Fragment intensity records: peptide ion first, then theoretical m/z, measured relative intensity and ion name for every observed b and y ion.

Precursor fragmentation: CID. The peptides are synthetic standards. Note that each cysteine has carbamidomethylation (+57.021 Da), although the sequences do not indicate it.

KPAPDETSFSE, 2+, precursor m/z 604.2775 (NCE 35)
-----
(973.463,100) b9+
(530.751,48) b10++
(1060.495,47) b10+
(235.092,43) y2+
(826.394,26) b8+
(739.362,18) b7+
(911.363,18) y8+
(982.400,14) y9+
(638.314,14) b6+
(297.192,9) b3+
(382.161,9) y3+
(469.193,7) y4+
(570.241,7) y5+
(226.155,7) b2+
(487.235,6) b9++
(509.272,5) b5+
(699.283,3) y6+
(814.310,1) y7+
(1079.453,1) y10+
(394.245,1) b4+
(413.701,1) b8++
(370.185,1) b7++
-----

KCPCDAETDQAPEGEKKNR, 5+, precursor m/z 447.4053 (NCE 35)
-----
(501.246,100) y13+++
(479.259,56) y8++
(366.644,42) b6++
(563.268,39) y15+++
(431.165,33) b7++
(319.842,30) y8+++
(524.925,21) y14+++
(603.232,17) b10++
(331.125,17) b5++
(514.778,14) y9++
(578.807,11) y10++
(661.243,8) b5+
(386.186,8) b3+
(386.207,8) y10+++
(424.549,8) y11+++
(539.202,6) b9++
(273.612,6) b4++
(289.133,5) b2+
(289.162,5) y2+
(546.216,5) b4+
(417.257,5) y3+
(545.352,4) y4+
(638.750,4) b11++
(606.254,4) b16+++
(481.689,4) b8++
(732.280,2) b6+
(636.321,2) y11++
(175.119,2) y1+
(686.844,2) y12++
(686.967,2) b18+++
(687.277,2) b12++
(616.611,2) y16+++
(244.477,1) y6+++
(337.701,1) y5++
(751.366,1) y13++
(751.798,1) b13++
(209.132,1) y3++
(674.394,1) y5+
(731.416,1) y6+
(861.323,1) b7+
(702.306,1) y18+++
(225.470,1) y5+++
(182.455,1) y4+++
(1077.398,1) b9+
(844.398,1) y15++
(924.413,1) y16++
(962.371,1) b8+
(780.309,1) b14++
(145.070,1) b2++
(145.085,1) y2++
(860.458,1) y7+
(957.511,1) y8+
(1156.607,1) y10+
-----

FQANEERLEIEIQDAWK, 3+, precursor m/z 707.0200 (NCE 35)
-----
(922.463,100) y15++
(886.944,20) y14++
(680.331,13) b11++
(889.441,12) y7+
(615.809,11) b10++
(760.399,11) y6+
(276.134,10) b2+
(559.267,10) b9++
(647.315,9) y5+
(1002.525,8) y8+
(893.934,8) b15++
(829.923,6) y13++
(986.492,6) y16++
(986.974,6) b16++
(736.873,6) b12++
(347.171,5) b3+
(519.256,5) y4+
(501.766,5) y8++
(765.402,5) y12++
(404.229,4) y3+
(590.257,3) b5+
(1117.527,3) b9+
(858.415,3) b14++
(800.902,3) b13++
(988.485,2) b8+
(333.192,2) y2+
(438.204,2) b7++
(461.214,2) b4+
(494.746,2) b8++
(875.401,2) b7+
(1230.611,2) b10+
(566.288,2) y9++
(445.224,1) y7++
(1131.568,1) y9+
(260.132,1) y4++
(1359.654,1) b11+
(324.161,1) y5++
(1244.652,1) y10+
(1786.861,1) b15+
-----

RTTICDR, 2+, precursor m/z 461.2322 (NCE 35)
-----
(747.345,100) b6+
(450.177,90) y3+
(175.119,55) y1+
(383.182,51) y6++
(765.356,32) y6+
(359.204,22) b3+
(374.176,20) b6++
(664.308,20) y5+
(632.318,15) b5+
(472.288,15) b4+
(332.658,13) y5++
(258.156,6) b2+
(563.261,5) y4+
(282.134,3) y4++
-----

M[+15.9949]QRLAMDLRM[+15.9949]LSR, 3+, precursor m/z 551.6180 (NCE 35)
-----
(396.231,100) y6++
(862.391,45) b7+
(522.270,5) y4+
(739.867,3) b12++
(545.286,2) b4+
(519.265,1) y8++
(747.364,1) b6+
(689.376,1) y11++
(616.324,1) b5+
(175.119,1) y1+
(611.326,1) y10++
(375.235,1) y3+
(696.351,1) b11++
(453.745,1) y7++
(488.241,1) b8++
(432.202,1) b3+
(566.292,1) b9++
(975.475,1) b8+
(791.456,1) y6+
(262.151,1) y2+
(308.665,1) b5++
(431.699,1) b7++
(678.372,1) y5+
(753.406,1) y12++
(276.101,1) b2+
(639.809,1) b10++
(374.186,1) b6++
(273.147,1) b4++
(554.784,1) y9++
(216.605,1) b3++
(906.483,1) y7+
(188.121,1) y3++
(1037.523,1) y8+
(1377.745,1) y11+
-----

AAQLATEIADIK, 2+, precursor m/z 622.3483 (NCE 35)
-----
(789.435,100) y7+
(860.472,81) y8+
(375.224,59) y3+
(869.473,58) b9+
(455.261,45) b5+
(973.556,42) y9+
(384.224,32) b4+
(688.388,32) y6+
(446.261,31) y4+
(271.140,28) b3+
(559.345,25) y5+
(798.436,24) b8+
(260.197,24) y2+
(1097.584,23) b11+
(984.500,19) b10+
(556.309,17) b6+
(685.352,11) b7+
(586.830,3) y11++
(1101.615,2) y10+
(344.697,1) y6++
(430.740,1) y8++
(395.221,1) y7++
(487.282,1) y9++
(1172.652,1) y11+
-----

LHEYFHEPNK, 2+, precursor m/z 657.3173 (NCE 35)
-----
(1063.484,100) y8+
(600.775,75) y9++
(956.426,66) b7+
(934.442,49) y7+
(251.150,43) b2+
(358.208,32) y3+
(380.193,27) b3+
(827.383,25) b6+
(771.378,19) y6+
(624.310,16) y5+
(584.265,12) b9++
(487.251,12) y4+
(690.325,11) b5+
(543.256,7) b4+
(1167.522,5) b9+
(532.246,3) y8++
(261.156,2) y2+
(527.243,2) b8++
(1053.479,2) b8+
(478.717,1) b7++
(414.195,1) b6++
(1200.543,1) y9+
(467.725,1) y7++
(386.193,1) y6++
-----

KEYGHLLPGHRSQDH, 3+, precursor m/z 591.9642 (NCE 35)
-----
(809.908,100) b14++
(467.218,65) y8++
(823.395,64) y14++
(580.302,47) y10++
(758.874,40) y13++
(841.457,37) b7+
(933.429,37) y8+
(421.208,15) b3+
(421.232,15) b7++
(523.760,14) y9++
(615.289,13) b5+
(728.373,12) b6+
(677.342,10) y12++
(779.354,10) y6+
(390.181,7) y6++
(478.230,7) b4+
(364.690,6) b6++
(308.148,6) b5++
(648.831,5) y11++
(399.162,5) y3+
(752.394,4) b13++
(688.365,4) b12++
(498.269,4) b9++
(836.376,4) y7+
(644.849,4) b11++
(938.509,4) b8+
(1046.513,3) y9+
(642.295,3) y5+
(418.692,3) y7++
(486.194,2) y4+
(469.758,2) b8++
(258.145,2) b2+
(271.104,2) y2+
(995.531,1) b9+
(211.108,1) b3++
(200.085,1) y3++
(321.651,1) y5++
(1159.597,1) y10+
(1375.723,1) b12+
(1132.590,1) b10+
(1353.677,1) y12+
-----

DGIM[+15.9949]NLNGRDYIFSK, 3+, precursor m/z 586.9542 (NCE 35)
-----
(737.361,100) y12++
(550.280,16) y9++
(493.259,10) y8++
(606.822,10) y10++
(494.237,5) b9++
(494.297,5) y4+
(793.903,4) y13++
(286.140,4) b3+
(433.175,3) b4+
(657.361,2) y5+
(772.388,2) y6+
(660.302,2) b6+
(381.213,1) y3+
(464.748,1) y7++
(774.345,1) b7+
(633.283,1) b11++
(547.218,1) b5+
(689.825,1) b12++
(234.145,1) y2+
(763.359,1) b13++
(329.184,1) y5++
(806.875,1) b14++
(173.056,1) b2+
(987.468,1) b9+
(831.367,1) b8+
(822.414,1) y14++
(928.489,1) y7+
(247.652,1) y4++
(1102.495,1) b10+
(386.697,1) y6++
(1099.553,1) y9+
(985.510,1) y8+
(1265.558,1) b11+
(1378.642,1) b12+
-----

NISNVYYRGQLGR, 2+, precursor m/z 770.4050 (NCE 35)
-----
(530.305,100) y5+
(656.841,70) y11++
(1365.691,60) b12+
(1010.505,50) b8+
(528.278,26) b5+
(1195.585,25) b10+
(556.304,25) y9++
(613.325,24) y10++
(713.383,23) y12++
(506.770,21) y8++
(1308.670,19) b11+
(691.341,18) b6+
(1012.532,18) y8+
(345.224,14) y3+
(686.406,13) y6+
(228.134,12) b2+
(429.209,12) b4+
(1067.527,11) b9+
(849.469,11) y7+
(315.166,8) b3+
(1312.676,7) y11+
(473.283,7) y4+
(425.238,7) y7++
(1111.601,6) y9+
(654.838,6) b11++
(232.140,6) y2+
(854.404,5) b7+
(1225.644,4) y10+
(683.349,4) b12++
(598.296,4) b10++
(534.267,1) b9++
-----

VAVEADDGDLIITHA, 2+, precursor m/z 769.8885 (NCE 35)
-----
(725.365,100) b14++
(441.246,67) y4+
(1069.516,63) y10+
(1140.553,56) y11+
(684.836,56) y13++
(1098.531,54) b11+
(1269.596,34) y12+
(554.330,30) y5+
(839.462,28) y8+
(954.489,26) y9+
(667.414,23) y6+
(985.447,20) b10+
(700.315,18) b7+
(328.162,15) y3+
(585.288,14) b6+
(872.363,13) b9+
(1211.615,11) b12+
(470.261,9) b5+
(635.302,9) y12++
(399.224,9) b4+
(782.441,8) y7+
(1368.664,7) y13+
(720.354,7) y14++
(270.181,5) b3+
(227.114,5) y2+
(757.336,4) b8+
(1312.663,2) b13+
(570.780,2) y11++
(535.262,1) y10++
(420.235,1) y8++
(1439.701,1) y14+
(1449.722,1) b14+
-----

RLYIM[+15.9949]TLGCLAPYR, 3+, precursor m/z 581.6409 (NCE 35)
-----
(654.844,100) b11++
(619.325,92) b10++
(619.356,92) y5+
(506.272,67) y4+
(435.235,61) y3+
(836.408,36) y7+
(562.783,24) b9++
(454.257,22) b7++
(655.833,17) y11++
(482.768,16) b8++
(390.197,10) y6++
(779.387,10) y6+
(794.423,10) b6+
(418.708,10) y7++
(907.507,8) b7+
(693.375,7) b5+
(964.528,5) b8+
(546.340,5) b4+
(949.492,4) y8+
(784.902,4) b13++
(397.715,3) b6++
(1124.559,3) b9+
(525.774,3) y9++
(475.250,3) y8++
(599.291,2) y10++
(347.191,2) b5++
(310.182,2) y5++
(703.370,2) b12++
(338.182,1) y2+
(218.121,1) y3++
(1050.540,1) y9+
(253.640,1) y4++
(433.256,1) b3+
(175.119,1) y1+
(737.365,1) y12++
(1237.643,1) b10+
(1310.660,1) y11+
(1308.680,1) b11+
(270.192,1) b2+
-----

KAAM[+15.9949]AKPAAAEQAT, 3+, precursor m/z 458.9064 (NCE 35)
-----
(628.327,100) b13++
(592.808,47) b12++
(528.779,10) b11++
(443.735,9) y9++
(617.344,7) b6+
(489.249,5) b5+
(191.103,5) y2+
(393.221,4) b8++
(418.212,4) b4+
(309.176,4) b6++
(428.739,4) b9++
(464.258,3) b10++
(623.808,2) y13++
(200.139,1) b2+
(319.161,1) y3+
(357.702,1) b7++
(588.290,1) y12++
(271.176,1) b3+
(590.278,1) y6+
(519.241,1) y5+
(758.368,1) y8+
(1056.551,1) b11+
(479.254,1) y10++
(661.315,1) y7+
(785.434,1) b8+
(714.397,1) b7+
(856.471,1) b9+
(927.508,1) b10+
(136.092,1) b3++
(245.128,1) b5++
(209.610,1) b4++
-----